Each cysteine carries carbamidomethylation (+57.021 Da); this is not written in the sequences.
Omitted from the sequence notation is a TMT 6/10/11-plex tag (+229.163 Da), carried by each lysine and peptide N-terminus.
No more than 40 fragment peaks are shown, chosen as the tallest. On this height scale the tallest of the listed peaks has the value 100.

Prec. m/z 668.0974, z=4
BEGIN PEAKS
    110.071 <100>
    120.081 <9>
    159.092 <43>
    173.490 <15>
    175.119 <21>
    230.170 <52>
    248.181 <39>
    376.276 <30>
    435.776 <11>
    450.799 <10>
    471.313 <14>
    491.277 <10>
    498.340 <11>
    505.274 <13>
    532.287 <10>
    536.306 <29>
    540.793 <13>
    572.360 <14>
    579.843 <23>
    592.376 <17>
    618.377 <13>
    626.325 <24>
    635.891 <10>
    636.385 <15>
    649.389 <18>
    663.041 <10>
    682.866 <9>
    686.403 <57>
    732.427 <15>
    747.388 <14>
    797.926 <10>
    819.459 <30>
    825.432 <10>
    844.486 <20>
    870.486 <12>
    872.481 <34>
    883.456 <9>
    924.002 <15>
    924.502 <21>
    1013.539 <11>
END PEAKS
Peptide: AGLTNWHAGNIEVGHSM[+15.9949]ICK
Certainty: very strong, 99%
Precursor error: -0.5 ppm
Bonds covered: 14 of 19
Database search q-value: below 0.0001
Order taken from the database: A1-L3, G9-N10, V13-G14, S16-M17
Peak identities: 110.071 Imm-H, 159.092 Imm-W, 230.170 tag ion, 376.276 y1, 471.313 b3, 505.274 b7++, 536.306 y2, 540.793 b8++, 572.360 b4, 626.325 b10++, 649.389 y3, 682.866 b11++, 686.403 b5, 732.427 y4-CH4SO, 747.388 b12++, 819.459 y5-CH4SO, 825.432 b14++, 844.486 a6, 872.481 b6, 883.456 y5, 1013.539 y7-CH4SO

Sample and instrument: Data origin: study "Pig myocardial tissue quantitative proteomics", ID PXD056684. Sample species: Sus scrofa domesticus. Enzymatic digestion was performed using trypsin. MS/MS on Orbitrap Fusion, fragmentation by HCD.